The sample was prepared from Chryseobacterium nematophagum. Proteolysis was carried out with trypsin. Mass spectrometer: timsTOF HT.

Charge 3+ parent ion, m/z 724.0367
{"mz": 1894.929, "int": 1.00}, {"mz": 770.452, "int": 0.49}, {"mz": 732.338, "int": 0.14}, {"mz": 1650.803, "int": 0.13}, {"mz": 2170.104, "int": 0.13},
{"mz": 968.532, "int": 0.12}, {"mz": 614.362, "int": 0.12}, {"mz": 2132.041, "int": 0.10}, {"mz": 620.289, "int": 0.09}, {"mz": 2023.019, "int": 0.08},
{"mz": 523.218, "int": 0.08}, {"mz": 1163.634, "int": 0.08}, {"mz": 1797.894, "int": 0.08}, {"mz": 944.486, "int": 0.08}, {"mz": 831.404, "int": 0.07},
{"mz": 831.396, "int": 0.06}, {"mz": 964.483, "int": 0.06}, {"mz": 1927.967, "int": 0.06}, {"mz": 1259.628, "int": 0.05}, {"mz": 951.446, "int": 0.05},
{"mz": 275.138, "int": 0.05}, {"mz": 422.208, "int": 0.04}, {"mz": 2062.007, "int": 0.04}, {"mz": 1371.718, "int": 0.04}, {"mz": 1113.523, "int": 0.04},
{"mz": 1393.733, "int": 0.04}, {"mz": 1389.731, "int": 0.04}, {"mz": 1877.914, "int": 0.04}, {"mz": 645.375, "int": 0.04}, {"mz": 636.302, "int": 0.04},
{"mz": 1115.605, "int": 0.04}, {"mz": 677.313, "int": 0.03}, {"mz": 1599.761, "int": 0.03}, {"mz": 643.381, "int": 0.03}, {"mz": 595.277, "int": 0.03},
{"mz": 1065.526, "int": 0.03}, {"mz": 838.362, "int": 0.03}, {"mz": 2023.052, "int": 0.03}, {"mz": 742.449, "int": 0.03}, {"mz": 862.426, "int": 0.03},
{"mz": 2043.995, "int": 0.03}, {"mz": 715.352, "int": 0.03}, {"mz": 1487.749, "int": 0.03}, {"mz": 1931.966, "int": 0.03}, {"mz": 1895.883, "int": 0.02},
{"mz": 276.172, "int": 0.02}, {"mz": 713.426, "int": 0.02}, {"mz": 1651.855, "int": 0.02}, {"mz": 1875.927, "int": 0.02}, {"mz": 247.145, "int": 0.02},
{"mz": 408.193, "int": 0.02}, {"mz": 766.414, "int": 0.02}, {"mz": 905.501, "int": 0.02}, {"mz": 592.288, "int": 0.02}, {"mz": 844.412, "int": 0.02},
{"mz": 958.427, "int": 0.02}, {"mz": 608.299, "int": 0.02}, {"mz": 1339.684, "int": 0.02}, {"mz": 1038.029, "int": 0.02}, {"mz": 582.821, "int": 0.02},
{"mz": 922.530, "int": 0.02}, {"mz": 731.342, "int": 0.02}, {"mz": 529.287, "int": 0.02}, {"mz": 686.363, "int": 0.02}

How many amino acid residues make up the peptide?
18 amino acid residues.

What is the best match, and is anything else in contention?
1. FKPFYDLSDLIVHETSMK (confidence 0.99)

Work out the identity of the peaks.
276.17: b(2) | 408.19: PFY internal | 523.22: PFYD internal | 529.29: y(9)^2 | 595.28: y(5) | 636.30: PFYDL internal | 732.34: y(6) | 831.40: y(7) | 844.41: b(14)-NH3^2 | 944.49: y(8) | 1113.52: b(9) | 1259.63: y(11) | 1339.68: b(11) | 1487.75: y(13) | 1650.80: y(14) | 1797.89: y(15) | 1875.93: b(16)-NH3 | 1877.91: y(16)-NH3 | 1894.93: y(16) | 2023.02: y(17)

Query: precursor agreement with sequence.
The m/z calculates to 724.0345, so the error is +3.1 ppm.

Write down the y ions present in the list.
y5, y6, y7, y8, y9, y11, y13, y14, y15, y16 and y17.